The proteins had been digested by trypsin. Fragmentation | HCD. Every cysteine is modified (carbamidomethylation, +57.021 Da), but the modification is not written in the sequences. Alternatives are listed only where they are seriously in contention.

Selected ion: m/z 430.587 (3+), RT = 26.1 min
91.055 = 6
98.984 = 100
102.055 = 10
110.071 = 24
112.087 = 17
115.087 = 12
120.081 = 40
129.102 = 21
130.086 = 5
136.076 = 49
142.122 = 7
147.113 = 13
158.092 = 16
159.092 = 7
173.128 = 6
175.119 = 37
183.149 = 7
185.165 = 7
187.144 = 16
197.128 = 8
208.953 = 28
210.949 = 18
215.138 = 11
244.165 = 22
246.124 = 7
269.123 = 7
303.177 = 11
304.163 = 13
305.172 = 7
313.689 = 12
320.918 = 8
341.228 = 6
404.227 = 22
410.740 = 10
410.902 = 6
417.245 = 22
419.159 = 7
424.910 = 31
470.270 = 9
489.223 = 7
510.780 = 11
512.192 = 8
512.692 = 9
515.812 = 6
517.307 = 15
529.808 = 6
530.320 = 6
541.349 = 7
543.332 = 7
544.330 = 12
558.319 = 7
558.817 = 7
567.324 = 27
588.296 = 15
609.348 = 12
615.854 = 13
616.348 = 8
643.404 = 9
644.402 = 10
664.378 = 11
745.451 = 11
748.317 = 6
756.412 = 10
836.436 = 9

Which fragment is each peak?
y1 +R	175.119
y3 +AG	303.177
y4 +T	404.227
y5 +L	517.307
y6 +F	664.378
y7 2+ +R	410.740
y9 2+ +AE	510.780
y10 2+ +L	567.324
b3 +RLA	341.228
b4 +E	470.270
b5 2+ +R	313.689
b9 2+	529.808
b10 2+ +G	558.319
y1-NH3	158.092
b5-NH3	609.348
b6-NH3	756.412
p-NH3 3+	424.910
imm(E)	102.055
imm(R-NH3)	112.087
imm(F)	120.081
b10 2+ iso1	558.817

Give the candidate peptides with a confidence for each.
1) RLAERFLTAGR 99%

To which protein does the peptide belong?
Collagen alpha-1(VI) chain (COL6A1, P12109), residues 854 to 864.

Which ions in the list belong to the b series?
b3, b4, b5, b9 and b10.